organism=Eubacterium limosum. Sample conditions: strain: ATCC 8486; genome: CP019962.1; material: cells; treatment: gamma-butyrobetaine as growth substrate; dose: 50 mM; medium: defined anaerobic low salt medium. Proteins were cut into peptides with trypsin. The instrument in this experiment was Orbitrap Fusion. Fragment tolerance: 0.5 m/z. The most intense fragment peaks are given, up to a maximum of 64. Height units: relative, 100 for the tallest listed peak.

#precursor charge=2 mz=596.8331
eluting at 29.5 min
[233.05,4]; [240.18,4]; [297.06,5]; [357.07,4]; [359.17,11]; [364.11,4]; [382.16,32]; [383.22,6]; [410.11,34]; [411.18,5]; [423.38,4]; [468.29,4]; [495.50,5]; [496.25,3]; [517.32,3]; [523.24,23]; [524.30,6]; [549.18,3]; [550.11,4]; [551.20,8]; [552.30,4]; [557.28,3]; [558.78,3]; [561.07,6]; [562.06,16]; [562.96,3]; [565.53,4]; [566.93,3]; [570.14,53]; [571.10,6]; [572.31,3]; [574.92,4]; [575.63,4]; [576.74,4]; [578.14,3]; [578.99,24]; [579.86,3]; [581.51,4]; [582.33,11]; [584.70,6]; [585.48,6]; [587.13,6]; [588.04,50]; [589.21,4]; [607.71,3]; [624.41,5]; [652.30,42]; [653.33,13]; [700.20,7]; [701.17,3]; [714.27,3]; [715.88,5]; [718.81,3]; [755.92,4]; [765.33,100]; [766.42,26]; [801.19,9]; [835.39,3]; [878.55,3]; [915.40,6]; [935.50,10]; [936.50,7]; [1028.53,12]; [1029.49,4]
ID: EQGIITQYIK [0.99]
Mods: none; Elemental formula: C54H89N13O17; Error: +1.4 ppm; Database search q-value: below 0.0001; Taxon: Eubacterium limosum; Precursor neutral mass: 1191.652 Da; Order not fixed by the main ion series: E1-Q2, Y8-K10
Interpreted peaks: 423.38 (y3), 551.20 (y4), 652.30 (y5), 765.33 (y6), 878.55 (y7), 935.50 (y8), 297.06 (b3-H2O), 410.11 (b4-H2O), 523.24 (b5-H2O), 624.41 (b6-H2O), 915.40 (b8-H2O), 1028.53 (b9-H2O), 588.04 (p-H2O++), 653.33 (y5 isotope), 766.42 (y6 isotope), 936.50 (y8 isotope)